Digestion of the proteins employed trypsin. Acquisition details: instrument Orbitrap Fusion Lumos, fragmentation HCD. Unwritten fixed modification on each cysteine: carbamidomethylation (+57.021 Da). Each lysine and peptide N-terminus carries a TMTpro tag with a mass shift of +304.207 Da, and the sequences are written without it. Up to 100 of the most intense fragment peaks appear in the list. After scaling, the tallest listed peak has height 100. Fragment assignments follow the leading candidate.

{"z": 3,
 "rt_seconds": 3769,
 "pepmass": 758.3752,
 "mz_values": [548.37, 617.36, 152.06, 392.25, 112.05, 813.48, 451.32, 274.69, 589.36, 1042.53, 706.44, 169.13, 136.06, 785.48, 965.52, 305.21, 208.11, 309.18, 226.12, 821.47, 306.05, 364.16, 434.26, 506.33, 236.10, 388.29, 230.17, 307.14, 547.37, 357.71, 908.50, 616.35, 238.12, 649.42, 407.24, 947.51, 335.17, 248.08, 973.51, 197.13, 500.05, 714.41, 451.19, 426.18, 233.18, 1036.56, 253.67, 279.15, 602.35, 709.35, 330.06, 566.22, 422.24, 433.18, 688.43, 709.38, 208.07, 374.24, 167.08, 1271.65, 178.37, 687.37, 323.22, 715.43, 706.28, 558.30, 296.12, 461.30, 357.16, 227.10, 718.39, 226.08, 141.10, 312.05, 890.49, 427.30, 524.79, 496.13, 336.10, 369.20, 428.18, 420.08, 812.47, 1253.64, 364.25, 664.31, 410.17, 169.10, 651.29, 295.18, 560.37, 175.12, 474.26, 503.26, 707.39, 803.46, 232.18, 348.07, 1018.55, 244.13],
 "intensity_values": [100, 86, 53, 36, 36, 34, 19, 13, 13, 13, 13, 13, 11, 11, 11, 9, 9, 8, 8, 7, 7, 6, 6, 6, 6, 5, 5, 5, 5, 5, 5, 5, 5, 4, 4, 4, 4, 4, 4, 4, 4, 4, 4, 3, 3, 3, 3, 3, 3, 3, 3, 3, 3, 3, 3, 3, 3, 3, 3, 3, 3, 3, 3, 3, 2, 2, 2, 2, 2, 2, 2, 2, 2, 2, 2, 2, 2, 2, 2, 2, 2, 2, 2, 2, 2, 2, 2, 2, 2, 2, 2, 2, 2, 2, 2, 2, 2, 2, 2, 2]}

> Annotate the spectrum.
451.32  y1 +K
548.37  y2 +P
274.69  y2++
649.42  y3 +T
706.44  y4 +G
821.47  y5 +D
908.50  y6 +S
965.52  y7 +G
1036.56  y8 +A
392.25  b1 +S
617.36  b3 +PQ
714.41  b4 +P
813.48  b5 +V
973.51  b6 +C
688.43  y4-H2O
803.46  y5-H2O
890.49  y6-H2O
947.51  y7-H2O
474.26  y7-H2O++
1018.55  y8-H2O
558.30  y9-H2O++
1042.53  b7-H3PO4
364.25  a1
461.30  a2
589.36  a3
785.48  a5
141.10  internal-PA-CO
169.10  internal-PA
169.13  internal-PV-CO
197.13  internal-PV
226.12  internal-PQ
336.10  internal-S(ph)PA
357.16  internal-PVC
422.24  internal-PQPV
428.18  internal-PAGSD
496.13  internal-CS(ph)PA
305.21  cleaved tag

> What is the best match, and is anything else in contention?
- SPQPVCS(ph)PAGSDGTPK [almost certain]

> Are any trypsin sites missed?
No site was missed.

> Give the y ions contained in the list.
y1, y2, y3, y4, y5, y6, y7 and y8.

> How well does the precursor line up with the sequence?
Referenced to the computed m/z of 758.3758, the error is -0.8 ppm.

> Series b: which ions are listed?
b1, b3, b4, b5 and b6.